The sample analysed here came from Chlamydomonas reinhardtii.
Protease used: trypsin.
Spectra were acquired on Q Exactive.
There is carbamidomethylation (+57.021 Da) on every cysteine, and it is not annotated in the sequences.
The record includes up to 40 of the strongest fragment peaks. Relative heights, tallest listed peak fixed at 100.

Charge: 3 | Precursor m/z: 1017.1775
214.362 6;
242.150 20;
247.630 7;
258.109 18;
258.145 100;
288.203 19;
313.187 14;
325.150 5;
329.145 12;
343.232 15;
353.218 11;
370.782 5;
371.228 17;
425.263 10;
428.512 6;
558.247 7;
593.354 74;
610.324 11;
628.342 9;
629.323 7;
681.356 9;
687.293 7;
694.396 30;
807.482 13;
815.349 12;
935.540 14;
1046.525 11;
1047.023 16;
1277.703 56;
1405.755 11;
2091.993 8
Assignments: y2+ +LR at 288.203 | y3+ +H at 425.263 | y5+ +PA at 593.354 | y6+ +T at 694.396 | y7+ +L at 807.482 | y8+ +Q at 935.540 | y12+ at 1277.703 | y13+ +Q at 1405.755 | y20++ at 1046.525 | b3+ +SVA at 258.145 | b4+ +L at 371.228 | b4-H2O+ at 353.218 | b6-H2O+ at 610.324 | b7-H2O+ at 681.356 | a4+ at 343.232 | internal-LQ at 242.150 | internal-QE at 258.109 | internal-ALQ at 313.187 | internal-QEA at 329.145 | y20++ isotope at 1047.023
Peptide: SVALQEAGTTPSTSGQEQPSSAQLTPAHLR [probable]
Calculated mass: 3048.5112 Da
Precursor mass error: -0.2 ppm
Intensity explained: 86%
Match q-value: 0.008
Taxon: Chlamydomonas reinhardtii